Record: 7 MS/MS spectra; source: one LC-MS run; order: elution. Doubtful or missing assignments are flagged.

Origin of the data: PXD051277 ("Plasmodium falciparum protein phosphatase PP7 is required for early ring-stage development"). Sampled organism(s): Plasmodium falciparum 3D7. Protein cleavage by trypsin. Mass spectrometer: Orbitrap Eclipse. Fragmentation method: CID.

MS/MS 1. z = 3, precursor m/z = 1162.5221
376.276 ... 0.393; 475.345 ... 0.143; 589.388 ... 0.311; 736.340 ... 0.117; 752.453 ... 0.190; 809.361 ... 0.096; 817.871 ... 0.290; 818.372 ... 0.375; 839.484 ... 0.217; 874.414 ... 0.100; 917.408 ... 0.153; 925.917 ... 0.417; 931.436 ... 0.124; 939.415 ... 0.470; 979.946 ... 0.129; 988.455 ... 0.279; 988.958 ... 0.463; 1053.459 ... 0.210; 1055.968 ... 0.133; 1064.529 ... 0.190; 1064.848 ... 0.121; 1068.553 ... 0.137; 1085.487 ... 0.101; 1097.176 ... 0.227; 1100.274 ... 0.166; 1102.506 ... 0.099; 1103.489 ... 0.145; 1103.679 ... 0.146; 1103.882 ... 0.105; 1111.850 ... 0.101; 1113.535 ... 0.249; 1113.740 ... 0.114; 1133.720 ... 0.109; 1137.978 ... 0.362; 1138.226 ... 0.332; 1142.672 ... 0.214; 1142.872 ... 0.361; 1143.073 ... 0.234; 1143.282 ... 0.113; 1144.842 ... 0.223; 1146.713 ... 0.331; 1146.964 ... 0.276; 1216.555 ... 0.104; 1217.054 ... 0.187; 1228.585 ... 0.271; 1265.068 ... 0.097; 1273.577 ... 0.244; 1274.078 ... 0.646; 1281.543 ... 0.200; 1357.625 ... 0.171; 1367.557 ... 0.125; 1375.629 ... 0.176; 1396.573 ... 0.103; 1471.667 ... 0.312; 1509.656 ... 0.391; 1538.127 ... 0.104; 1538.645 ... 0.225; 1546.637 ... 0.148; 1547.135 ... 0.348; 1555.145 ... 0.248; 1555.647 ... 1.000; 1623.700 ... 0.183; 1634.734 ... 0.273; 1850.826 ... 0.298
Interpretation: [TMT6plex]-NSNS[Phospho]NINNNDINNIYNEC[Carbamidomethyl]DNSYNVK[TMT6plex] as its M+1 isotope, 60%; alternatively [TMT6plex]-NS[Phospho]NSNINNNDINNIYNEC[Carbamidomethyl]DNSYNVK[TMT6plex] as its M+1 isotope, 40%
Fragment annotation, taking the likeliest candidate: [(376.28, "y1"), (475.35, "y2"), (589.39, "y3"), (736.34, "y10++"), (752.45, "y4"), (809.36, "y11-NH3++"), (817.87, "y11++"), (818.37, "y11++ iso1"), (839.48, "y5"), (874.41, "y12++"), (931.44, "y13++"), (939.42, "b6"), (979.95, "y14-NH3++"), (988.46, "y14++"), (988.96, "y14++ iso1"), (1053.46, "b7"), (1068.55, "y7"), (1102.51, "y16++"), (1216.56, "y18++"), (1217.05, "y18++ iso1"), (1228.59, "y8"), (1265.07, "y19-NH3++"), (1273.58, "y19++"), (1274.08, "y19++ iso1"), (1281.54, "b9"), (1357.63, "y9"), (1396.57, "b10"), (1471.67, "y10"), (1509.66, "b11"), (1623.70, "b12"), (1634.73, "y11"), (1850.83, "b14")]

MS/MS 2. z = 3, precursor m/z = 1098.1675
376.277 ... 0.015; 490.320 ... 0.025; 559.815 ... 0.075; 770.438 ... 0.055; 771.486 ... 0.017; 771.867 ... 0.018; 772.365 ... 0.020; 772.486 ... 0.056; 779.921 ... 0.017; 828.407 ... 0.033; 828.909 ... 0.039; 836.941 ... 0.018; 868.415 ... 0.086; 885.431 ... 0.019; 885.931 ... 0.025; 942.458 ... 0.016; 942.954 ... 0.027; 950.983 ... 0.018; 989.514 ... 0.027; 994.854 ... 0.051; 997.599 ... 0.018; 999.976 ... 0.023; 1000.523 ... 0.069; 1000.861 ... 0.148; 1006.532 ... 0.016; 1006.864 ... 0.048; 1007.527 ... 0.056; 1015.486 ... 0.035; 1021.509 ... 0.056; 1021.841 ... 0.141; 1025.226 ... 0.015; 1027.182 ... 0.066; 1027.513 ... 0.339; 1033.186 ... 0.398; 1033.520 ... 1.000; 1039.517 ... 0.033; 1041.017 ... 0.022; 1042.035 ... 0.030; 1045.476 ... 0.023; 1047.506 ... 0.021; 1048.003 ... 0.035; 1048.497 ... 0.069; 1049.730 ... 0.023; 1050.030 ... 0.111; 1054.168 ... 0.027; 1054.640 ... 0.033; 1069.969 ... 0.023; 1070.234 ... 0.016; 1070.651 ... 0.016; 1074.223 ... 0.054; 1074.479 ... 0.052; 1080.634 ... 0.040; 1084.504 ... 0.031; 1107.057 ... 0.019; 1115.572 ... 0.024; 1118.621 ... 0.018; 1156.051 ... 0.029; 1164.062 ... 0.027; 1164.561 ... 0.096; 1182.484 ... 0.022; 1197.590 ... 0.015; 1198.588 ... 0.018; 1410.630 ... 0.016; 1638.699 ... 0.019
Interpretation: [TMT6plex]-K[TMT6plex]NTSNDS[Phospho]EQINNNLS[Phospho]FPNS[Phospho]NK[TMT6plex], 85%
Fragment annotation: [(376.28, "y1"), (490.32, "y2"), (559.82, "b6++"), (770.44, "y5-H3PO4"), (771.87, "b9++"), (772.37, "b9++ iso1"), (828.41, "b10++"), (828.91, "b10++ iso1"), (868.42, "y5"), (885.43, "b11++"), (885.93, "b11++ iso1"), (942.46, "b12++"), (942.95, "b12++ iso1"), (1015.49, "y6"), (1047.51, "b14-NH3++"), (1048.00, "b14-NH3++ iso1"), (1048.50, "b14-NH3++ iso2"), (1084.50, "y7-H3PO4"), (1118.62, "b6"), (1164.06, "b16-H3PO4++"), (1182.48, "y7"), (1197.59, "y8-H3PO4"), (1198.59, "y8-H3PO4 iso1")]

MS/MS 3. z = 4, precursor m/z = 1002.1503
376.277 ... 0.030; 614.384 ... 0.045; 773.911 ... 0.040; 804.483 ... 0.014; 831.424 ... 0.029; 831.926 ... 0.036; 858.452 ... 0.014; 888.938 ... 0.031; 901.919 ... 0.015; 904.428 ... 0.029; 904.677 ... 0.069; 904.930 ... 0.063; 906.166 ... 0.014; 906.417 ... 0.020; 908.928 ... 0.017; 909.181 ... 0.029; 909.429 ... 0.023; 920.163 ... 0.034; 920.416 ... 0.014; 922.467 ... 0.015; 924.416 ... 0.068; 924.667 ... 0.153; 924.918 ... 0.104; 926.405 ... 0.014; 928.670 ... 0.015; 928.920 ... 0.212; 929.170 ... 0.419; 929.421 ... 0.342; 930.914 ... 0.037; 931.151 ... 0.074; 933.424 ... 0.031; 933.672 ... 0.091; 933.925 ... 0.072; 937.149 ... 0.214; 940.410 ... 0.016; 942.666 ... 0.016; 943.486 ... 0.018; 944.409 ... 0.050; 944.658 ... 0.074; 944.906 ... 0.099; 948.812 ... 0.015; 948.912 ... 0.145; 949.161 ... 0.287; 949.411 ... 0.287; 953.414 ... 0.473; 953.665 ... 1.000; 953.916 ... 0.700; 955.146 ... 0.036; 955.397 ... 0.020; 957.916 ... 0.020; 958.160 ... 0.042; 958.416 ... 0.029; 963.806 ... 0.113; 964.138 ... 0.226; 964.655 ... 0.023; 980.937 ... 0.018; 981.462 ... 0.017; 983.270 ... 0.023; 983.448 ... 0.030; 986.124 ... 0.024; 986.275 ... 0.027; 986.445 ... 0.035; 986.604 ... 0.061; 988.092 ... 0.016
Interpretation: no confident match

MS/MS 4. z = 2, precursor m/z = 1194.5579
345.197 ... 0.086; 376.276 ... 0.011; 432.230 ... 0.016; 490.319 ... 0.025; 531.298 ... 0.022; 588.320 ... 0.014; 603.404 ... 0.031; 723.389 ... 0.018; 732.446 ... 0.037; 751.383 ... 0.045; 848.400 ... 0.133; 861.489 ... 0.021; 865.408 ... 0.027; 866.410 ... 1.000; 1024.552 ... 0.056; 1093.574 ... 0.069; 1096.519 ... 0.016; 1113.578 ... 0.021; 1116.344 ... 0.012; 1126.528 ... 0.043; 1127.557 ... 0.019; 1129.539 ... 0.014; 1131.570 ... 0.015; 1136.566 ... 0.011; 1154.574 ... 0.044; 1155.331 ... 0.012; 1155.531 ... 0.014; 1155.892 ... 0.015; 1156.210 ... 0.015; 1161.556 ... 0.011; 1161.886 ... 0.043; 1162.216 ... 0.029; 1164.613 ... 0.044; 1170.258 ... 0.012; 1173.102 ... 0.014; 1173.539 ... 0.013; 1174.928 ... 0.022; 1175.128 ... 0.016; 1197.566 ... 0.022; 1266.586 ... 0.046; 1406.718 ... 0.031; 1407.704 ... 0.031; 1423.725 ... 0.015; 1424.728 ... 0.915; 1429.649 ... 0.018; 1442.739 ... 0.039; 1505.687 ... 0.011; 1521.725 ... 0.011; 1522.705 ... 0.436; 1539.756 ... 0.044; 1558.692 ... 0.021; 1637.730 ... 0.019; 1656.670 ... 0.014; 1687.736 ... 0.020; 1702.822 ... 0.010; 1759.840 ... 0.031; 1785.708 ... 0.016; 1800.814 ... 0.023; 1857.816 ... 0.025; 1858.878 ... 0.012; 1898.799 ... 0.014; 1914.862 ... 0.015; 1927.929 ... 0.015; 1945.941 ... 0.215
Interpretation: [TMT6plex]-N[Deamidated]SVGYDPY[Phospho]ASYEEINK[TMT6plex], 90%
Fragment annotation: [(345.20, "b1"), (376.28, "y1"), (432.23, "b2"), (490.32, "y2"), (531.30, "b3"), (588.32, "b4"), (603.40, "y3"), (723.39, "a5"), (732.45, "y4"), (751.38, "b5"), (848.40, "b6-H2O"), (861.49, "y5"), (866.41, "b6"), (1024.55, "y6"), (1093.57, "y7-H2O"), (1164.61, "y8-H2O"), (1505.69, "y10-NH3"), (1522.71, "y10"), (1637.73, "y11"), (1656.67, "b12"), (1785.71, "b13"), (1857.82, "y13"), (1898.80, "b14")]

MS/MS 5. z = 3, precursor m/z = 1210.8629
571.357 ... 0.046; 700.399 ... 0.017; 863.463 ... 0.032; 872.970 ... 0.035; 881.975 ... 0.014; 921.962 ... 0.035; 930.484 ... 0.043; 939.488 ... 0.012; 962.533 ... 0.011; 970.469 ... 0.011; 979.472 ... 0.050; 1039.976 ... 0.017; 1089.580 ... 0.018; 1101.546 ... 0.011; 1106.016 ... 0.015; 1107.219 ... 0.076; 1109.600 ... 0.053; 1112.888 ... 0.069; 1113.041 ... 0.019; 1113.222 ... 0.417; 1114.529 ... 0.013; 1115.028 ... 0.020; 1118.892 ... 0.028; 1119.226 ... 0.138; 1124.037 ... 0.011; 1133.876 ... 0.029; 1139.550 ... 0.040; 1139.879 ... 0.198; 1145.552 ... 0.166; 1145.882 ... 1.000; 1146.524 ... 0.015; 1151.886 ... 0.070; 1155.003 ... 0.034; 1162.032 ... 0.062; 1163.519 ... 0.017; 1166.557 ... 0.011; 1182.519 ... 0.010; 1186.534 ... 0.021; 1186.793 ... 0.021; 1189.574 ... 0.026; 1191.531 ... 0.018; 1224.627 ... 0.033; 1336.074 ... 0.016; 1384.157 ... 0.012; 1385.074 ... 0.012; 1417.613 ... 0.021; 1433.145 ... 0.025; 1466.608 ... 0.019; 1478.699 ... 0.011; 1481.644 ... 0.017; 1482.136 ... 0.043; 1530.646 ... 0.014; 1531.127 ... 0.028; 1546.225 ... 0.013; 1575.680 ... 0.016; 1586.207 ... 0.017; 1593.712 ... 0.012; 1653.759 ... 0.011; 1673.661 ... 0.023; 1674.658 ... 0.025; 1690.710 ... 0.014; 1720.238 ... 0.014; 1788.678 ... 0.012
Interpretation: [TMT6plex]-DEK[TMT6plex]EES[Phospho]NK[TMT6plex]DDS[Phospho]S[Phospho]DDFVYEPLSVR, 85%
Fragment annotation: [(571.36, "y5"), (700.40, "y6"), (863.46, "y7"), (872.97, "b9-H3PO4++"), (921.96, "b9++"), (930.48, "b10-H3PO4++"), (962.53, "y8"), (970.47, "b10-H2O++"), (979.47, "b10++"), (1089.58, "b5"), (1109.60, "y9"), (1155.00, "b13-H3PO4++"), (1224.63, "y10"), (1481.64, "b18-H3PO4++"), (1482.14, "b18-H3PO4++ iso1"), (1575.68, "y13-H3PO4"), (1673.66, "y13"), (1674.66, "y13 iso1"), (1690.71, "y14-H3PO4"), (1720.24, "b22-NH3++"), (1788.68, "y14")]

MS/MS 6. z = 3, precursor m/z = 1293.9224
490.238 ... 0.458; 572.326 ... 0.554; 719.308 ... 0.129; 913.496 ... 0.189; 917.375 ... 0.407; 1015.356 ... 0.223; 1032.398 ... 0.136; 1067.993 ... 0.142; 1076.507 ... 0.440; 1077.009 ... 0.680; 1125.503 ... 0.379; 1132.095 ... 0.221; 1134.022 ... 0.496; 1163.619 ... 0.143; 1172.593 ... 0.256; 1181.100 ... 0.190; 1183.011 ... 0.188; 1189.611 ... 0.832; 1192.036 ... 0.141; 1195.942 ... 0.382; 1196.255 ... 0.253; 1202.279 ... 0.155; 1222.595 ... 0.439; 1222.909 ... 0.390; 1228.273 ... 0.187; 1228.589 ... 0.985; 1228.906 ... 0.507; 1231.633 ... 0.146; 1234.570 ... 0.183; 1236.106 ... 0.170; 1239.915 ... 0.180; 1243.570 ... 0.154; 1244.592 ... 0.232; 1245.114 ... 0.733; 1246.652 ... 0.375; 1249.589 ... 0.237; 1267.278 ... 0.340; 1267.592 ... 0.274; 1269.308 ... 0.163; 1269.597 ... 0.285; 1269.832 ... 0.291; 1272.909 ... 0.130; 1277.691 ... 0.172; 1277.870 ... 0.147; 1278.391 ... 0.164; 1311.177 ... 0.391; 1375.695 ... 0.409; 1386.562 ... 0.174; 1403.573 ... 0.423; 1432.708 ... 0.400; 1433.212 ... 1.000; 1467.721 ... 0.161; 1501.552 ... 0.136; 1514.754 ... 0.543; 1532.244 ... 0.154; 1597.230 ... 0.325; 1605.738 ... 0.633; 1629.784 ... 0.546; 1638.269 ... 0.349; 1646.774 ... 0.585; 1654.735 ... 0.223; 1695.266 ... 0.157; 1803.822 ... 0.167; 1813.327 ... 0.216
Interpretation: [TMT6plex]-LNDNINC[Carbamidomethyl]VINDDYIK[TMT6plex]DIEEDS[Phospho]ENDNNSR as its M+1 isotope, 90%
Fragment annotation: [(490.24, "y4"), (572.33, "b3"), (719.31, "y6"), (913.50, "b6"), (917.38, "y8-H3PO4"), (1015.36, "y8"), (1032.40, "y9-H3PO4"), (1076.51, "y16-H3PO4++"), (1077.01, "y16-H3PO4++ iso1"), (1125.50, "y16++"), (1132.10, "b15++"), (1134.02, "y17-H3PO4++"), (1172.59, "b8"), (1181.10, "b16-NH3++"), (1183.01, "y17++"), (1189.61, "b16++"), (1403.57, "y12-H3PO4"), (1432.71, "b20++"), (1433.21, "b20++ iso1"), (1501.55, "y12"), (1514.75, "b11"), (1629.78, "b12"), (1695.27, "b24++"), (1803.82, "b27-H3PO4++")]

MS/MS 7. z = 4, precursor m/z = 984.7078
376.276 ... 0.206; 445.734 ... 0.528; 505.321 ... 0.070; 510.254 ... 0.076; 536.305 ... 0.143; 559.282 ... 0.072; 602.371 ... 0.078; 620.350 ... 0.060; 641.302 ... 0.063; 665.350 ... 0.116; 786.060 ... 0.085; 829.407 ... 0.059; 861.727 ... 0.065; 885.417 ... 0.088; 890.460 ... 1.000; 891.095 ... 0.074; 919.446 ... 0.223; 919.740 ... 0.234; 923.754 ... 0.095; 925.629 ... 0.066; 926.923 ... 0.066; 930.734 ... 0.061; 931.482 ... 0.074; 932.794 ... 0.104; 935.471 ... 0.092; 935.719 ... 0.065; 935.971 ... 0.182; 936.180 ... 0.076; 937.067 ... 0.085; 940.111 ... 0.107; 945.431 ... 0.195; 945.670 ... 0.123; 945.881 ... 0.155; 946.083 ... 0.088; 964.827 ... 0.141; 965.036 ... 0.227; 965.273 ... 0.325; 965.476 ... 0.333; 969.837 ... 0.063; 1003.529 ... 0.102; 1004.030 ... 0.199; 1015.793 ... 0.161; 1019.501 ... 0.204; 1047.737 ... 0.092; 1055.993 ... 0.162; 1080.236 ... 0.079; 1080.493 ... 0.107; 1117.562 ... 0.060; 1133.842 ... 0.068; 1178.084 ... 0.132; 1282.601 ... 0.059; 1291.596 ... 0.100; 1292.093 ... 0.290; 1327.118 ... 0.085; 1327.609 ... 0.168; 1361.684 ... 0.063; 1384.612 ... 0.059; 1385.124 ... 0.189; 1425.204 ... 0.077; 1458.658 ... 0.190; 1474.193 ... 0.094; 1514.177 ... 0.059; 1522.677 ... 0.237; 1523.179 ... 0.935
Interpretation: [TMT6plex]-ETTEIQGEIMGETK[TMT6plex]S[Phospho]S[Phospho]IEADFEPQEC[Carbamidomethyl]K[TMT6plex] as its M+2 isotope, 85%; alternatively [TMT6plex]-ETTEIQGEIMGET[Phospho]K[TMT6plex]S[Phospho]SIEADFEPQEC[Carbamidomethyl]K[TMT6plex] as its M+2 isotope, 10%; alternatively [TMT6plex]-ETTEIQGEIMGET[Phospho]K[TMT6plex]SS[Phospho]IEADFEPQEC[Carbamidomethyl]K[TMT6plex] as its M+2 isotope, 5%
Fragment annotation, taking the likeliest candidate: [(376.28, "y1"), (445.73, "y5++"), (510.25, "y6++"), (536.31, "y2"), (641.30, "y8++"), (665.35, "y3"), (890.46, "y5"), (1003.53, "b14++"), (1004.03, "b14++ iso1"), (1019.50, "y6"), (1117.56, "b8"), (1178.08, "b17-H3PO4++"), (1291.60, "b18++"), (1292.09, "b18++ iso1"), (1327.12, "b19++"), (1327.61, "b19++ iso1"), (1361.68, "b10"), (1384.61, "b20++"), (1385.12, "b20++ iso1"), (1514.18, "b22-NH3++"), (1522.68, "b22++"), (1523.18, "b22++ iso1")]